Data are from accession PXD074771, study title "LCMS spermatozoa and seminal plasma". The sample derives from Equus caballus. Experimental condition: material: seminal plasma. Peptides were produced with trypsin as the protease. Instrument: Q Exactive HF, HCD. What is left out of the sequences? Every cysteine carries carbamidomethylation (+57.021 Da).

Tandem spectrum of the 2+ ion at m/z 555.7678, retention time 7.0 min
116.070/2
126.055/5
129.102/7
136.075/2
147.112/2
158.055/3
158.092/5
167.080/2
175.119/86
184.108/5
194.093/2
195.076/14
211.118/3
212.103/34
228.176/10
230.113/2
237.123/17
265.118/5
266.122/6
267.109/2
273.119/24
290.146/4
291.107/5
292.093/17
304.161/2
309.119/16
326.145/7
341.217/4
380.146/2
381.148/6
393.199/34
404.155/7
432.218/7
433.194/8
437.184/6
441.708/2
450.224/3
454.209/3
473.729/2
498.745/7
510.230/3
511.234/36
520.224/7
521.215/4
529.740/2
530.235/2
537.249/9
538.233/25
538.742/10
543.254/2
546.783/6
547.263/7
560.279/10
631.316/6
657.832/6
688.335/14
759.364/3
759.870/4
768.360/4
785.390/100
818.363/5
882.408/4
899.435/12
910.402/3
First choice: NPNPGAQQER
Probability: 0.99
PTMs: none | Elemental formula: C44H71N17O17 | Precursor error: -0.3 ppm | Explained intensity: 57% | Bond coverage: 9 of 9 | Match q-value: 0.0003 | Protein match: Serpin family F member 2 (SERPINF2, A0A9L0TER8) | Species: Equus caballus
Fragment matches:
158.092,y1-NH3
175.119,y1
184.108,a2
194.093,b2-H2O
195.076,b2-NH3
212.103,b2
304.161,y2
309.119,b3-NH3
326.145,b3
393.199,y7++
432.218,y3
441.708,y8-NH3++
450.224,y8++
498.745,y9++
543.254,y4-NH3
547.263,parent-NH3++
560.279,y4
631.316,y5
688.335,y6
768.360,y7-NH3
785.390,y7
882.408,y8-NH3
899.435,y8